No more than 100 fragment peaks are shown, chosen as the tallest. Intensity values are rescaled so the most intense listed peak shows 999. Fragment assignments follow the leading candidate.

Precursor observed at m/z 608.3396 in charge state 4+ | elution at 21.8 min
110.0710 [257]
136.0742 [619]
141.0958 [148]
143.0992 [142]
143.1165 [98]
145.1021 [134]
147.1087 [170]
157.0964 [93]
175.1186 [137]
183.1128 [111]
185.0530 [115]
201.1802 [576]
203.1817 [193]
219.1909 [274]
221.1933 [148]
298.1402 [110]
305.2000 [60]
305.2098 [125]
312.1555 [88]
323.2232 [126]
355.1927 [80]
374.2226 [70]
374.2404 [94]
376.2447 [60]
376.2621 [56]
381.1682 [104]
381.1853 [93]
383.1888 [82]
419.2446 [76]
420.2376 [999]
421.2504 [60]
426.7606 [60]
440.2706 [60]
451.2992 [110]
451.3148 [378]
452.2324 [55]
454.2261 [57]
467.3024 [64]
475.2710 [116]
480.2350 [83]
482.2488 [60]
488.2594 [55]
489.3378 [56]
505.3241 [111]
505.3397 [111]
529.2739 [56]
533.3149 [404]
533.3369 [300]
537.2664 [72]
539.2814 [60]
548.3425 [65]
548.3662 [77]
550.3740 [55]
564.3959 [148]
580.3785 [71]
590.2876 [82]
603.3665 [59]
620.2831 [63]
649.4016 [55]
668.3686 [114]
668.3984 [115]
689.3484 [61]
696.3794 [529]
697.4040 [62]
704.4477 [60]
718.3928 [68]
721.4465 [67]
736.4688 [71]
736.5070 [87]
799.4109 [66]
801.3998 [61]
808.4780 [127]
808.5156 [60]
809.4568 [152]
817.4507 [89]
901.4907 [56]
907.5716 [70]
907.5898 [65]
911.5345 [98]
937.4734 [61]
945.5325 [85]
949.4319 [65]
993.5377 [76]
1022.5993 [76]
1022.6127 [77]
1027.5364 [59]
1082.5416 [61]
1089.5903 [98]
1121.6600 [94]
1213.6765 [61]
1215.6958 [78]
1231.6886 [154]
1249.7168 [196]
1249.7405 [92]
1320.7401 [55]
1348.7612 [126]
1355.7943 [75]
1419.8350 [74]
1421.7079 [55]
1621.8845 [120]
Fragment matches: y1 +K[iTRAQ8plex] (451.3148); y6 (907.5716); y7 +D (1022.5993); y8 +V (1121.6600); y9 +Q (1249.7168); y10 +V (1348.7612); y11 +A (1419.8350); y13 +N[Deamidated]S (1621.8845); b1 +[iTRAQ8plex]-D (420.2376); b2 +L (533.3149); b3 +Y (696.3794); b4 +I (809.4568); y4-NH3 (704.4477); y9-H2O (1231.6886); b6-H2O (993.5377); a2 (505.3241); a3 (668.3984); Y immonium (136.0742); whole tag (305.2098)
Putative peptide: [iTRAQ8plex]-DLYIN[Deamidated]SAVQVDVSGGRK[iTRAQ8plex] - favoured; or [iTRAQ8plex]-DLYINSAVQVDVSGGRK[iTRAQ8plex] at M+1 - outside chance; or [iTRAQ8plex]-DLYINSAVQ[Deamidated]VDVSGGRK[iTRAQ8plex] - outside chance

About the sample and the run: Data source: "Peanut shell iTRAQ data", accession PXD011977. Source organism: Arachis hypogaea. Enzyme used for proteolysis: trypsin. For these measurements the instrument was TripleTOF 5600.